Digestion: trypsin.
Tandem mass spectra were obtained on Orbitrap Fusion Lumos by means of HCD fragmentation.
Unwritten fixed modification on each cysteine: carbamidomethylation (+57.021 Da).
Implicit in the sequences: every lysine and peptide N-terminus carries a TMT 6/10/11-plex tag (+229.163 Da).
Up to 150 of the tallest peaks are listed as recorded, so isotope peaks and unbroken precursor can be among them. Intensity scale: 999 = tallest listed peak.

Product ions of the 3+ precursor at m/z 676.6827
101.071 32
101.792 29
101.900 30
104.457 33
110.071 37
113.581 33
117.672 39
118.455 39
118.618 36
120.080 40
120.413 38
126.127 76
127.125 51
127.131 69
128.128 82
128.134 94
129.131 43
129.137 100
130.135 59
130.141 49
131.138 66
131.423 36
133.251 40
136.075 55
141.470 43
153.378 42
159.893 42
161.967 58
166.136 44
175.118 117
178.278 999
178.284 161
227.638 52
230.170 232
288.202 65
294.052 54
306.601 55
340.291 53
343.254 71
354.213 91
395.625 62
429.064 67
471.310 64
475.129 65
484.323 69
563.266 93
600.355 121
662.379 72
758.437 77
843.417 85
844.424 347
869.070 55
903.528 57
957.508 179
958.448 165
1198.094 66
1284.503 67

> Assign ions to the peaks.
m/z 175.118: y1
m/z 484.323: y4
m/z 843.417: y7
m/z 958.448: y8
m/z 343.254: b1
m/z 471.310: b2
m/z 600.355: b3
m/z 844.424: b5
m/z 957.508: b6
m/z 354.213: y3-NH3
m/z 475.129: int. DEDD
m/z 101.071: Q immonium
m/z 230.170: tag ion
m/z 126.127: reporter ion
m/z 127.125: reporter ion
m/z 127.131: reporter ion
m/z 128.128: reporter ion
m/z 128.134: reporter ion
m/z 129.131: reporter ion
m/z 129.137: reporter ion
m/z 130.135: reporter ion
m/z 130.141: reporter ion
m/z 131.138: reporter ion

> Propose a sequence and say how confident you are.
LQEEDLIDEDDIPVR
Est. probability: 99%
Lower-ranked matches: n/a